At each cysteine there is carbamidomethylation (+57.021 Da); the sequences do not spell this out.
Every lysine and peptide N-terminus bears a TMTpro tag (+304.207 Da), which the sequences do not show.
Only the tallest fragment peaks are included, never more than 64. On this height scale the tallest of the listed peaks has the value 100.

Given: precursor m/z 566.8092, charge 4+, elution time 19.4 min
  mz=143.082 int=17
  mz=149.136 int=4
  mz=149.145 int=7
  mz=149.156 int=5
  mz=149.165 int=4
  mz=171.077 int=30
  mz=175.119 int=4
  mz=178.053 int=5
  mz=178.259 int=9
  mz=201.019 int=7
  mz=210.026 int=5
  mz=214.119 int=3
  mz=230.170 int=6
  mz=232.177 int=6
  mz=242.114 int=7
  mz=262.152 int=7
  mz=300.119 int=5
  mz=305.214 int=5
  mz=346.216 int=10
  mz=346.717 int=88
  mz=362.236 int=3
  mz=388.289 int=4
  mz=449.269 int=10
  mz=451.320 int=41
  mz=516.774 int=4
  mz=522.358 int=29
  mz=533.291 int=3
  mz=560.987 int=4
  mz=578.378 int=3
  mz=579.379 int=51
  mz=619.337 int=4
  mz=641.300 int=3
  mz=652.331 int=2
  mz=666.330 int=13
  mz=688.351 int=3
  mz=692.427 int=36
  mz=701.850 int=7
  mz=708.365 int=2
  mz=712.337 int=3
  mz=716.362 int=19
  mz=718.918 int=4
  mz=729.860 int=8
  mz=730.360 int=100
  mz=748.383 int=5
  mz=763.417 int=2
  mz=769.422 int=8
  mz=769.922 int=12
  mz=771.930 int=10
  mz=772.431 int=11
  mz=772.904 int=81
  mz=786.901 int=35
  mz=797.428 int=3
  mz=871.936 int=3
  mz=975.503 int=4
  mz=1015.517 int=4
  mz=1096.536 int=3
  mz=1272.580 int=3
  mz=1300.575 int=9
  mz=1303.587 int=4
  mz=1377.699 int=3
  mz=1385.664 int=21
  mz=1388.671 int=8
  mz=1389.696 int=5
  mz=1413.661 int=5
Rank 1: GSP[+15.9949]GEAGRP[+15.9949]GEAGLP[+15.9949]GAK
Reliability: 0.75
Other possibilities: other 0.25
Measured neutral mass: 2263.208 Da
Identified fragments:
internal P[+15.9949]G-CO 143.082
internal P[+15.9949]G 171.077
internal P[+15.9949]GA 242.114
internal P[+15.9949]GE 300.119
cleaved tag 305.214
y4²⁺ 346.717
b1 362.236
b2 449.269
y1 451.320
b8²⁺ 516.774
y2 522.358
y3 579.379
b4 619.337
b11²⁺ 666.330
y4 692.427
b12²⁺ 701.850
b13²⁺ 730.360
b5 748.383
b14²⁺ 786.901
b16²⁺ 871.936
b8-NH3 1015.517
b12-NH3 1385.664

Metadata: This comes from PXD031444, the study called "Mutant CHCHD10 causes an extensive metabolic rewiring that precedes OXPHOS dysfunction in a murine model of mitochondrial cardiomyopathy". Sampled organism(s): Mus musculus. Sample conditions: material: heart. The peptides result from digestion with trypsin. These are HCD spectra acquired on Orbitrap Fusion Lumos.